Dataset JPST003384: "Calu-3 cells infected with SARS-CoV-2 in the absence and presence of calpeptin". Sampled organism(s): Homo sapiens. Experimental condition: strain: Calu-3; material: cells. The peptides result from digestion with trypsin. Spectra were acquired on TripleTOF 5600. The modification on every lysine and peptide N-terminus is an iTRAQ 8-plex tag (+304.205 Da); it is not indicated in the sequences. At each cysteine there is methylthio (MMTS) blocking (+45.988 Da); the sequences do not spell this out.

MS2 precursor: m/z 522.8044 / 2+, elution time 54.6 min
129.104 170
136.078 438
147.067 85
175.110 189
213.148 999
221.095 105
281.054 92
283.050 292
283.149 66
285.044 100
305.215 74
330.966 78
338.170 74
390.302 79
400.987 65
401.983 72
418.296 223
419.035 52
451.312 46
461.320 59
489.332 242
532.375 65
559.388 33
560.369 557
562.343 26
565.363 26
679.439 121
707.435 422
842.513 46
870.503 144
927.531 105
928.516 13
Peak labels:
136.078 → Y immonium
175.110 → y2
305.215 → whole tag
338.170 → y3
390.302 → a1
418.296 → b1
489.332 → b2
532.375 → a3
560.369 → b3
679.439 → a4
707.435 → b4
870.503 → b5
927.531 → b6
Likeliest peptide: LAAFYGV, confident
Molecular formula: C44[13C]7H77N10[15N]O12 | Calculated mass: 1043.5958 Da | Explained intensity: 53% | Residues whose order the peaks leave open: none